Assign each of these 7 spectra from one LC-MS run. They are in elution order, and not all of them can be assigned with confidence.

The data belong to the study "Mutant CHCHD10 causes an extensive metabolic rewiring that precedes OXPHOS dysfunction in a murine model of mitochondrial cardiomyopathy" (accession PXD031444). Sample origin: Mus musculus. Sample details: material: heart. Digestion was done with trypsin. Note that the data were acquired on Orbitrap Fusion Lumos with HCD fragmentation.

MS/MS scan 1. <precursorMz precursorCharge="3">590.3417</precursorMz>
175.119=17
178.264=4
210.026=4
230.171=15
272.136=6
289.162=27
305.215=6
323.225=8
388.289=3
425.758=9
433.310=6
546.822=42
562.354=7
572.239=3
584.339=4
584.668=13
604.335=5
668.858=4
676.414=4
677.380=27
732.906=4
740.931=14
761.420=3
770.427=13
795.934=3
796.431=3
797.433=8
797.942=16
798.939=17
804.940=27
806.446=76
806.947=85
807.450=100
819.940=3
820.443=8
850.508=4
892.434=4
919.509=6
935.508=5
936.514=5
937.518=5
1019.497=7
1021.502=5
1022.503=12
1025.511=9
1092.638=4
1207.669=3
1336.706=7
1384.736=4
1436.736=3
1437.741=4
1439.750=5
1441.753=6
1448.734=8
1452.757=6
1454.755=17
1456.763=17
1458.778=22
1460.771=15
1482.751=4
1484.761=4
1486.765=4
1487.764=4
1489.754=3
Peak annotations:
1092.638 y6
546.822 y6²⁺
1207.669 y7
604.335 y7²⁺
562.354 b3
677.380 b4
433.310 y1-H2O
584.339 precursor-H2O³⁺
584.668 precursor-NH3³⁺
305.215 tag ion
Call: (tmtpro)-VASDLDRQEK(tmtpro) (60%)

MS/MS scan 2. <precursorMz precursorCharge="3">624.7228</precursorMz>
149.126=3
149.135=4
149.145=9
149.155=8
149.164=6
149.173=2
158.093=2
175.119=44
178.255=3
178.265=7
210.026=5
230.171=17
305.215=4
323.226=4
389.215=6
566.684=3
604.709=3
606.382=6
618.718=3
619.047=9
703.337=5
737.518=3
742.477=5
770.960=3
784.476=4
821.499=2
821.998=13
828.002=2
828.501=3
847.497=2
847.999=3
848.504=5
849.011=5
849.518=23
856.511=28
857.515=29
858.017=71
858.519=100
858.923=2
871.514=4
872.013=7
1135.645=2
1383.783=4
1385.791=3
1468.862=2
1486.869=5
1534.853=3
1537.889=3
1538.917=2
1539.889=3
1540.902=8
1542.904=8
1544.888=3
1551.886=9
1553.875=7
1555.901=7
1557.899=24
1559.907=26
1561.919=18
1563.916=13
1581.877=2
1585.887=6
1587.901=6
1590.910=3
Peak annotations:
175.119 y1
389.215 y3
703.337 y6
1135.645 y7
737.518 b1
742.477 b5²⁺
849.518 b7²⁺
158.093 y1-NH3
618.718 precursor-H2O³⁺
619.047 precursor-NH3³⁺
305.215 tag ion
Call: (tmtpro)-K(tmtpro)K(tmtpro)ANEVDR (98%)

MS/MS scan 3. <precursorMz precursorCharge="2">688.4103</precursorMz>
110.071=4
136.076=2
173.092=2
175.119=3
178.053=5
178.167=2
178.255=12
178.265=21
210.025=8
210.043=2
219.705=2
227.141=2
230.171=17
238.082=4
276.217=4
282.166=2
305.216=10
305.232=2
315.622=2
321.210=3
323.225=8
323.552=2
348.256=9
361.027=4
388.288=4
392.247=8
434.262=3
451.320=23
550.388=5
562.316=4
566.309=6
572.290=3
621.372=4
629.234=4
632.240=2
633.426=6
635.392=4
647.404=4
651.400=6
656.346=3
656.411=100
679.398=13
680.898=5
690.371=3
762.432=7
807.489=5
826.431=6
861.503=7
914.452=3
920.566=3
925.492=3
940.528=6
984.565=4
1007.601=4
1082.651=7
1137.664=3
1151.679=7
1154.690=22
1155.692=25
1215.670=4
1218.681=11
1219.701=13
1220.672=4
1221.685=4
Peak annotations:
451.320 y1
550.388 y2
984.565 y6
392.247 b1
566.309 b3
679.398 b4
826.431 b5
925.492 b6
633.426 y3-CH4SO
762.432 b5-CH4SO
861.503 b6-CH4SO
651.400 a4
656.411 precursor-CH4SO²⁺
305.216 tag ion
Call: (tmtpro)-SSSLM(ox)VK(tmtpro) (90%)

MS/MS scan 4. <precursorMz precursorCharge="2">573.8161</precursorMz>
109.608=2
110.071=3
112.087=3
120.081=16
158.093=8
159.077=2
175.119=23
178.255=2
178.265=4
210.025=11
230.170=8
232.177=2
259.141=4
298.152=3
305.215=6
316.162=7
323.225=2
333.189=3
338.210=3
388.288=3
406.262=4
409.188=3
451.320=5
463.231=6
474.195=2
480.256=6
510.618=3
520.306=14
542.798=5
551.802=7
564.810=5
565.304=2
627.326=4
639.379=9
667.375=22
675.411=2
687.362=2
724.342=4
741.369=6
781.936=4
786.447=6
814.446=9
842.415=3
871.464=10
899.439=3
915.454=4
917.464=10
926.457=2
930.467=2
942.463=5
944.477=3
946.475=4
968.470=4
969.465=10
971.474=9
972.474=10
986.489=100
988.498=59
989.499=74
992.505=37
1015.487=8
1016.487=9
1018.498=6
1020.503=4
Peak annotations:
175.119 y1
333.189 y3
480.256 y4
627.326 y5
741.369 y6
406.262 b1
520.306 b2
667.375 b3
814.446 b4
871.464 b5
158.093 y1-NH3
259.141 y2-NH3
316.162 y3-NH3
463.231 y4-NH3
724.342 y6-NH3
639.379 a3
786.447 a4
564.810 precursor-H2O²⁺
565.304 precursor-NH3²⁺
409.188 internal-NFF
112.087 imm. R-NH3
120.081 imm. F
305.215 tag ion
Call: (tmtpro)-TNFFGTR (99%)

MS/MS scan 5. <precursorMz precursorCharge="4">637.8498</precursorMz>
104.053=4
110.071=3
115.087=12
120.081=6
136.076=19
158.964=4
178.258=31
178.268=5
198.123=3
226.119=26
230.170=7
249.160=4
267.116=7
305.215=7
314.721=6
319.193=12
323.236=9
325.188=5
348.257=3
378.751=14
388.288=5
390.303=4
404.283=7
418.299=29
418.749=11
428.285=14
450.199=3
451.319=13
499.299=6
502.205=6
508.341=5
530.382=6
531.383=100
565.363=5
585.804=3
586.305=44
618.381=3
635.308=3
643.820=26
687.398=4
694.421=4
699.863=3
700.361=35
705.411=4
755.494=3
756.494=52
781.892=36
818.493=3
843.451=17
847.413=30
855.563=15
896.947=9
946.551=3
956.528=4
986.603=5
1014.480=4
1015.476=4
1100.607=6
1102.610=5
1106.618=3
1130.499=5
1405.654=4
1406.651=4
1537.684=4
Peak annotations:
451.319 y1
565.363 y2
418.749 y4²⁺
586.305 y7²⁺
643.820 y8²⁺
700.361 y9²⁺
781.892 y10²⁺
847.413 y11²⁺
896.947 y12²⁺
418.299 b1
531.383 b2
756.494 b4
855.563 b5
986.603 b6
635.308 y8-NH3²⁺
390.303 a1
198.123 internal-PQ-CO
226.119 internal-PQ
325.188 internal-PQV
104.053 imm. M
136.076 imm. Y
305.215 tag ion
Call: (tmtpro)-LLPQVMYLDGYDRDNK(tmtpro) (99%)

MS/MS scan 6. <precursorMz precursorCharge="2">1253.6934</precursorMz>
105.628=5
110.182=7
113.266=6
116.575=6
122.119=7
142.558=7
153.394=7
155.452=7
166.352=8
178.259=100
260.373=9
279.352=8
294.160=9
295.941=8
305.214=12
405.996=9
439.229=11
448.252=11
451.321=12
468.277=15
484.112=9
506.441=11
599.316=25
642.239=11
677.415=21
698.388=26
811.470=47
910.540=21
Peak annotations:
451.321 y1
677.415 y3
468.277 b1
599.316 b2
698.388 b3
811.470 b4
910.540 b5
305.214 tag ion
Call: (tmtpro)-YMVLVPSQLYTETPEK(tmtpro) (90%)

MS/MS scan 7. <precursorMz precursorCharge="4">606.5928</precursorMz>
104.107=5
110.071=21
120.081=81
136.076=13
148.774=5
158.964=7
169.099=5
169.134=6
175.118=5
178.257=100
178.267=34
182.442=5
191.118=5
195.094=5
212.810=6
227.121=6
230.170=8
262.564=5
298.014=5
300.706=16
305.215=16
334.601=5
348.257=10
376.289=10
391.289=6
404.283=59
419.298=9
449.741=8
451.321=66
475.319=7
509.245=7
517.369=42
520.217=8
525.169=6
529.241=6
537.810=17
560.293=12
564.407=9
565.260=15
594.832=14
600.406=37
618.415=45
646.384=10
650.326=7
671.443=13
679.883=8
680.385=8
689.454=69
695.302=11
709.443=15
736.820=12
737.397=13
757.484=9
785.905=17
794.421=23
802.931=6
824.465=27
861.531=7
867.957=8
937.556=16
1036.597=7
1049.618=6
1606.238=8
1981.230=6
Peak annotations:
451.321 y1
564.407 y2
679.883 y9²⁺
737.397 y10²⁺
794.421 y11²⁺
867.957 y12²⁺
404.283 b1
517.369 b2
618.415 b3
689.454 b4
861.531 y5-H2O
785.905 y11-NH3²⁺
600.406 b3-H2O
671.443 b4-H2O
376.289 a1
110.071 imm. H
120.081 imm. F
305.215 tag ion
680.385 y9²⁺ iso1
Call: (tmtpro)-VITAFNDDLNHLDSLK(tmtpro) (99%)